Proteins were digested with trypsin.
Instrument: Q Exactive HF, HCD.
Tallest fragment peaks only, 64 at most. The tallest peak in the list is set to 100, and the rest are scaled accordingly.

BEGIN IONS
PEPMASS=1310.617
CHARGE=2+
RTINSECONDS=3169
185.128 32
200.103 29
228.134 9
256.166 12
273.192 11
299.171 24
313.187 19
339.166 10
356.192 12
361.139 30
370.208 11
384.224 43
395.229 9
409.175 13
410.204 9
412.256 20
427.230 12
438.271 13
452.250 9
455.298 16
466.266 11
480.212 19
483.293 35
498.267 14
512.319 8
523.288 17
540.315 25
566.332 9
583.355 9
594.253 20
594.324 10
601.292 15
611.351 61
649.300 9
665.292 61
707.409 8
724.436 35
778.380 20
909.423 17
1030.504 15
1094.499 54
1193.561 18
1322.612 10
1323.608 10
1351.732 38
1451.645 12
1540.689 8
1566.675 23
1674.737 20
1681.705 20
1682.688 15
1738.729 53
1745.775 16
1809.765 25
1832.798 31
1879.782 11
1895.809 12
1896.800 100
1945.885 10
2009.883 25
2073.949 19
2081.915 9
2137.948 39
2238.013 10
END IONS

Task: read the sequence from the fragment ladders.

A neutral mass of 2619.219 Da follows from the precursor at m/z 1310.617 with charge 2+.

y ions: C-terminus first, starting mass water plus a proton (19.018):
y 409.175: +390.157 = an unassigned stretch
y 480.212: +71.037 = A
y 594.253: +114.041 = N
y 665.292: +71.039 = A
y 778.380: +113.088 = L/I
y 909.423: +131.043 = M
y 1094.499: +185.076 = a gap that could be A + N, or G + Q
y 1193.561: +99.062 = V
y 1322.612: +129.051 = E
y 1451.645: +129.033 = E
y 1566.675: +115.030 = D
y 1681.705: +115.030 = tentatively D
y 1738.729: +57.024 = G
y 1809.765: +71.036 = A
y 1896.800: +87.035 = S
y 2009.883: +113.083 = L/I
y 2137.948: +128.065 = a gap that could be Q, or A + G
Spacing between the final y ion and MH+: 482.28 = an unassigned stretch

For the b series, read from the N-terminus and start from a proton (1.007):
b2 185.128: +184.121 = a gap that could be A + L/I
b3 256.166: +71.038 = A
b4 384.224: +128.058 = Q
b5 483.293: +99.069 = V
b6 540.315: +57.022 = G
b7 611.351: +71.036 = A
b8 724.436: +113.085 = L/I

These singly charged ions give only part of the sequence: (184.121 Da)AQVGALSAG(115.030 Da)DEEV(185.076 Da)MLANA(390.157 Da). L is written for L/I.

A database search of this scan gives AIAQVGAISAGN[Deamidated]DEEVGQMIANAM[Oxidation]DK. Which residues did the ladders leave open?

184.121: AI, 184.121 by calculation
115.030: N[Deamidated], 115.027 by calculation
185.076: GQ, 185.080 by calculation
390.157: M[Oxidation]DK, 390.157 by calculation
The whole peptide comes to 2619.216 Da, against 2619.219 measured.

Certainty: near certain
Annotated peaks: 185.13 b2, 200.10 int(AQ), 228.13 int(QV), 256.17 b3, 299.17 int(AQV), 313.19 int(IAQ), 356.19 int(AQVG), 370.21 int(IANA), 384.22 b4, 409.18 y3, 412.26 int(IAQV), 455.30 a5, 466.27 b5-NH3, 480.21 y4, 483.29 b5, 512.32 a6, 523.29 b6-NH3, 540.32 b6, 583.36 a7, 594.25 y5, 594.32 b7-NH3, 601.29 y6-CH4SO, 611.35 b7, 665.29 y6, 707.41 b8-NH3, 724.44 b8, 778.38 y7, 909.42 y8, 1030.50 y10-CH4SO, 1094.50 y10, 1193.56 y11, 1322.61 y12, 1323.61 y12 13C, 1451.65 y13, 1566.68 y14, 1674.74 y16-CH4SO, 1681.71 y15, 1738.73 y16, 1745.78 y17-CH4SO, 1809.77 y17, 1832.80 y18-CH4SO, 1879.78 y18-NH3, 1896.80 y18, 1945.89 y19-CH4SO, 2009.88 y19, 2073.95 y21-CH4SO, 2137.95 y21